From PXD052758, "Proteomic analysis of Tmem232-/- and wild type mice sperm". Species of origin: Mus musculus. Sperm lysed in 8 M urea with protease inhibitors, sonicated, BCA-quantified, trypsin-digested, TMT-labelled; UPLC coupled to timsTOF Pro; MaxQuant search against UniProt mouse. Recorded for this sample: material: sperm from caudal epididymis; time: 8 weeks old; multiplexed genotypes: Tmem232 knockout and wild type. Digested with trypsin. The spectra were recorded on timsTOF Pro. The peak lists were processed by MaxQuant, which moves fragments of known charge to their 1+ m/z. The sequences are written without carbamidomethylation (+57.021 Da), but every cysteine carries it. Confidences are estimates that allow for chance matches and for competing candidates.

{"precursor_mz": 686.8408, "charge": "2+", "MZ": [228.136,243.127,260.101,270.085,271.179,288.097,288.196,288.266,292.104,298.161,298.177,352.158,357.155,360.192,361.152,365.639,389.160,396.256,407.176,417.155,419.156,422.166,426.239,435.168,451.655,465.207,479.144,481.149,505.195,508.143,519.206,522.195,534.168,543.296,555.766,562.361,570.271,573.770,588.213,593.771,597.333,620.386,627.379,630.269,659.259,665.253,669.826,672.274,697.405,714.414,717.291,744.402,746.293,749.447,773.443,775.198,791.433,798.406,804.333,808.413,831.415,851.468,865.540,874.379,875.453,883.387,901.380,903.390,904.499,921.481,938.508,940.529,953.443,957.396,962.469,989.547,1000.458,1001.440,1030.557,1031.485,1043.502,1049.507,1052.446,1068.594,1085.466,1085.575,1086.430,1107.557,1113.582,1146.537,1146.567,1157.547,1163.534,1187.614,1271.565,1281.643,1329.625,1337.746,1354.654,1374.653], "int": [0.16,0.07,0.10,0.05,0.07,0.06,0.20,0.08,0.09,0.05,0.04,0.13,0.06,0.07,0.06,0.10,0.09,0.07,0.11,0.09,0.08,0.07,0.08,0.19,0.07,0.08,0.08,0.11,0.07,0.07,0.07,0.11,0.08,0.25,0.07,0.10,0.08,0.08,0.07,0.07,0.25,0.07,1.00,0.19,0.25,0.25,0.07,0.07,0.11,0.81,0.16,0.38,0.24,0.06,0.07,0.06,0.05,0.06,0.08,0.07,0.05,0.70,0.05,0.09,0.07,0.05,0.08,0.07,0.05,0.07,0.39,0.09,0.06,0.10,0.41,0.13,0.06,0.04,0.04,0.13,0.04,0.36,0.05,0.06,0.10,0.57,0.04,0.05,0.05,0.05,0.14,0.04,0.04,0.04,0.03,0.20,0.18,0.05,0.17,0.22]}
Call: (+26)-CTFSHSPIELR
Assignment confidence: 85%
Monoisotopic mass: 1371.6605 Da
Precursor mass error: +4.8 ppm
Cleavages seen: 6 of 10
Precursor neutral mass: 1371.667 Da
Residues whose order the peaks leave open: C1-T2, P7-E9, L10-R11
Matched peaks:
627.379 y5
714.414 y6
851.468 y7
1085.575 y9
938.508 y8
543.296 y9 2+
659.259 b5
746.293 b6
435.168 b3
407.176 a3
522.195 b4
1085.466 b9
417.155 b3-H2O
426.239 y7 2+
271.179 y2-NH3
921.481 y8-NH3
288.097 b2
298.177 SPI internal